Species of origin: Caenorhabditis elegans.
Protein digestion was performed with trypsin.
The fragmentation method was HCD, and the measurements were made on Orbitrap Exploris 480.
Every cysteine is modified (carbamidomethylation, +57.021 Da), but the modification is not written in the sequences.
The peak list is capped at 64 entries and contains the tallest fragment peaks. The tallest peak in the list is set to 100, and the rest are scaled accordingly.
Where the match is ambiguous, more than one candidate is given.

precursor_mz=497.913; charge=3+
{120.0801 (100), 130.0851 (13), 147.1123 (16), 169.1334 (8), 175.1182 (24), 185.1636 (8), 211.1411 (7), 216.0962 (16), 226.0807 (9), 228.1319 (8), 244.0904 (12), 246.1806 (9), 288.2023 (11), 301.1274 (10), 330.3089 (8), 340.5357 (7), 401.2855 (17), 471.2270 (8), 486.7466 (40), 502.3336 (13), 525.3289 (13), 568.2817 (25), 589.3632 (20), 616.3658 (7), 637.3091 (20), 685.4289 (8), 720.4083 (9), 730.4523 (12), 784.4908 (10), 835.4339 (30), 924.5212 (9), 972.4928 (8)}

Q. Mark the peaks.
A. 175.12 = y1 +R | 288.20 = y2 +L | 401.29 = y3 +L | 502.33 = y4 +T | 589.36 = y5 +S | 720.41 = y6 +M | 835.43 = y7 +D | 972.49 = y8 +H | 486.75 = y8^2 | 568.28 = y9^2 +Y | 244.09 = b2 +NE | 226.08 = b2-H2O | 216.10 = a2 | 301.13 = int. YH

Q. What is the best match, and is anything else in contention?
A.
1) NELYHDMSTLLR (confidence 99%)

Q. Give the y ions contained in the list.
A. y1, y2, y3, y4, y5, y6, y7, y8 and y9.

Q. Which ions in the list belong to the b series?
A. b2.

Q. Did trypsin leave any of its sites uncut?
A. Missed cleavages: none.